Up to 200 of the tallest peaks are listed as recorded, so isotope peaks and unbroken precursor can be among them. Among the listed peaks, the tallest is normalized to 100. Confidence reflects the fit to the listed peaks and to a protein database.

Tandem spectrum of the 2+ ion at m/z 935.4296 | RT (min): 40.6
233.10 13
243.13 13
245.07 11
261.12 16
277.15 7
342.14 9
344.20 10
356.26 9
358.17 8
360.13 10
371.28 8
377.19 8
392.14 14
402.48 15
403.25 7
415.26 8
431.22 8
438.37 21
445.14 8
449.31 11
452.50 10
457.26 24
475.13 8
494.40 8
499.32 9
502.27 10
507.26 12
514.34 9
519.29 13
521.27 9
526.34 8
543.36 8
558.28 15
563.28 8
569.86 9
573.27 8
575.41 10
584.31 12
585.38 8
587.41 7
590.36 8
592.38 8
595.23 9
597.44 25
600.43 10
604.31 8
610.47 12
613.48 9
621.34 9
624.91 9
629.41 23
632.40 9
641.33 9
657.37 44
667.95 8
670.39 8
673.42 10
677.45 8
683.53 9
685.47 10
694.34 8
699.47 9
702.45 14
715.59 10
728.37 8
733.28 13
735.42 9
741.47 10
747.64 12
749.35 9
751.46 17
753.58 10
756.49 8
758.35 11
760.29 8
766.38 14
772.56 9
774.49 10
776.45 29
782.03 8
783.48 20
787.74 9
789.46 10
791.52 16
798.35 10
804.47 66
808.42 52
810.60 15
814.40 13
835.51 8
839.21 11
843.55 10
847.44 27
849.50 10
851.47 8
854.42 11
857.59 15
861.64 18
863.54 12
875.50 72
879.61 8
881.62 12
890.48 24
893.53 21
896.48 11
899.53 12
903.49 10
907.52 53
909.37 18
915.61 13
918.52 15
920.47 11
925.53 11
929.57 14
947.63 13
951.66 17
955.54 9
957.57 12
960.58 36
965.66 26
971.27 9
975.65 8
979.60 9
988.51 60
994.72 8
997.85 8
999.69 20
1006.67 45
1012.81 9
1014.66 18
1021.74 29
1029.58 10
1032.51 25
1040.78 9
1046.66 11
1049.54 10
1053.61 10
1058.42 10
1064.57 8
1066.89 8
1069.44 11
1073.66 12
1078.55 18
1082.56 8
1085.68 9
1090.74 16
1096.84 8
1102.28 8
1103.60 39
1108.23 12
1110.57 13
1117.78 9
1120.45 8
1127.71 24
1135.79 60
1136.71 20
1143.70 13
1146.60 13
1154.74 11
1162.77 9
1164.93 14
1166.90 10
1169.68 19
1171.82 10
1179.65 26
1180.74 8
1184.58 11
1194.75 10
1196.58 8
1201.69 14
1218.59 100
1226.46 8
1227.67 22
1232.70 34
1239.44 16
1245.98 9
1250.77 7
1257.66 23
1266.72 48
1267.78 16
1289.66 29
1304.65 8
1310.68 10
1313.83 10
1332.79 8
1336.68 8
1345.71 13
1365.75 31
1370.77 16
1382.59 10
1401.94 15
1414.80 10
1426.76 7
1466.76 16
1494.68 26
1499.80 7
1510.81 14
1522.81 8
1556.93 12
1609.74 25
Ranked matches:
- (cam)-RGADTVFALDDFEDEL	tentative, 40%
- RGAD(cam)TVFALDDFEDEL	doubtful, 30%
- other	doubtful, 30%
The site of the modification is ambiguous.
Annotation (first sequence): 243.13 is a_2 or y_2-H2O | 261.12 is y_2 | 342.14 is b_3 | 358.17 is y_3-H2O | 457.26 is b_4 | 558.28 is b_5 | 629.41 is a_6 | 657.37 is b_6 | 749.35 is y_6-H2O | 776.45 is a_7 | 804.47 is b_7 | 875.50 is b_8 | 988.51 is b_9 | 1103.60 is b_10 | 1218.59 is b_11 | 1365.75 is b_12 | 1494.68 is b_13 | 1609.74 is b_14

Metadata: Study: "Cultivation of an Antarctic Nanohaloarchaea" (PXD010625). Experimental condition: run type: fraction series; organism: Candidatus Nanohaloarchaeum antarcticus with Halorubrum lacusprofundi (enrichment co-culture); material: cells (whole cell protein extract); extract: SDS-PAGE gel slice, in-gel trypsin digest; fraction: gel slice below 52 kDa. Cleaved with trypsin. MS instrument: Orbitrap Fusion Lumos. Low-resolution MS/MS; allow 0.5 m/z on fragment masses.